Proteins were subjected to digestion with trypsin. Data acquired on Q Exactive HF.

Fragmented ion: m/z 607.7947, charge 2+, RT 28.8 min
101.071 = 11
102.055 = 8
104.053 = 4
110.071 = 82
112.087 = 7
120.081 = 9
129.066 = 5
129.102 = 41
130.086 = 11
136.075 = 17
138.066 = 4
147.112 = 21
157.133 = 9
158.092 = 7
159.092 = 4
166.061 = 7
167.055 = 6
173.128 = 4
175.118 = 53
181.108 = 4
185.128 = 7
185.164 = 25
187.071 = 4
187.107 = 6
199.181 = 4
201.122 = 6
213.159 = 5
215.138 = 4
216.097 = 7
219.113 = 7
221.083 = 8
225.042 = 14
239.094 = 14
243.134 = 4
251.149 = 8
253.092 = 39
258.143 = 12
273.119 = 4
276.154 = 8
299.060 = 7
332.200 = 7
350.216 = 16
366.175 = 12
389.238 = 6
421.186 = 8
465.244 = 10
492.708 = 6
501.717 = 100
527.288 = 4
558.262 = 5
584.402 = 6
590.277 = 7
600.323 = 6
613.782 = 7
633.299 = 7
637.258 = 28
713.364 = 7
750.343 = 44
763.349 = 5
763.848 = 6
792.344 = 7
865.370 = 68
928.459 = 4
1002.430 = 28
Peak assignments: 175.118 -> y1 +R; 421.186 -> y3 +MD; 637.258 -> y5 +SE; 750.343 -> y6 +I; 865.370 -> y7 +N(deam); 1002.430 -> y8 +H; 501.717 -> y8++; 558.262 -> y9++ +I; 213.159 -> b2 +VI; 350.216 -> b3 +H; 465.244 -> b4 +N(deam); 158.092 -> y1-NH3; 273.119 -> y2-NH3; 492.708 -> y8-H2O++; 185.164 -> a2; 173.128 -> int IS-CO; 201.122 -> int IS; 251.149 -> int IH; 253.092 -> int HN(deam); 366.175 -> int IHN(deam); 102.055 -> E immonium; 104.053 -> M immonium; 110.071 -> H immonium; 112.087 -> R-NH3 immonium
Sequence: VIHN(deam)ISEMDR
P(correct): 99%
Chemical formula: C50H83N15O18S
Precursor mass error: -1.0 ppm
Intensity explained: 63%
Bonds covered: 7 of 9
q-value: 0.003
Neutral mass: 1213.575 Da